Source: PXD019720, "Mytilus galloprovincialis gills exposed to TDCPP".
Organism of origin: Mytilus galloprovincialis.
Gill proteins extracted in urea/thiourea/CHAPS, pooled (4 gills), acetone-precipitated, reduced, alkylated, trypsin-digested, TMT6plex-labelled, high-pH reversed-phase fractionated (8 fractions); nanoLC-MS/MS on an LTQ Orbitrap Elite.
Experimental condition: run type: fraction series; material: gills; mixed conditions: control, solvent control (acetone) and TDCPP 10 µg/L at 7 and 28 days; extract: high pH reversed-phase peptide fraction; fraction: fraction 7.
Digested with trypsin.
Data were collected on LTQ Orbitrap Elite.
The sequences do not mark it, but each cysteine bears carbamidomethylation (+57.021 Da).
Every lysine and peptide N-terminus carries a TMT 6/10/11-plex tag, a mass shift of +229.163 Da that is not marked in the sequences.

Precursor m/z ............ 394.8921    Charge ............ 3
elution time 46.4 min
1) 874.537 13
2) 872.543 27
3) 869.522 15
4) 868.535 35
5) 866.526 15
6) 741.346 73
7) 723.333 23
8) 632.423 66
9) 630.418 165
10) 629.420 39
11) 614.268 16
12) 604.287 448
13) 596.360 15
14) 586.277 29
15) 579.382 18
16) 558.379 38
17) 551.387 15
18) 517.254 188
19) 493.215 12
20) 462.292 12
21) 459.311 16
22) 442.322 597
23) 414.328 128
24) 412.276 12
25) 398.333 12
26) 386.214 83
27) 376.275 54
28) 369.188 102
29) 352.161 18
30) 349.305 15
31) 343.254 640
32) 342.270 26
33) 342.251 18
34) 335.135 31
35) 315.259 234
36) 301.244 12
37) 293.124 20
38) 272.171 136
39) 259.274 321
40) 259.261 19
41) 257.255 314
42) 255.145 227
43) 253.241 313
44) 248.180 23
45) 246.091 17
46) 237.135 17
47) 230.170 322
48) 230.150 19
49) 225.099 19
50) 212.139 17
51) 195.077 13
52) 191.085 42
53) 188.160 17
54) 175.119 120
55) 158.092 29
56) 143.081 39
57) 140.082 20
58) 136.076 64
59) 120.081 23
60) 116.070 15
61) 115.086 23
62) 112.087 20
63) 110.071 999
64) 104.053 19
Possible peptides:
  LVHSMNPR | 99%
Mods: only the fixed ones
Elemental formula: C48[13C]4H88N15[15N]O13S
Calculated monoisotopic mass: 1181.6542 Da
Explained intensity: 69%
Bonds covered: 7 of 7
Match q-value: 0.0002
Source protein: Uncharacterized protein (MGAL_10B020840, A0A8B6FGP2)
Taxon: Mytilus galloprovincialis
Marked peaks: 110.071 -> imm. H, 343.254 -> b1, 442.322 -> b2, 604.287 -> y5, 230.170 -> cleaved tag, 315.259 -> a1, 255.145 -> y2-17, 517.254 -> y4, 272.171 -> y2, 414.328 -> a2, 175.119 -> y1, 369.188 -> y3-17, 386.214 -> y3, 741.346 -> y6, 586.277 -> y5-18, 158.092 -> y1-17, 723.333 -> y6-18, 112.087 -> imm. R-17, 104.053 -> imm. M, 225.099 -> internal HS, 579.382 -> b3, 237.135 -> internal VH, 246.091 -> internal MN, 551.387 -> a3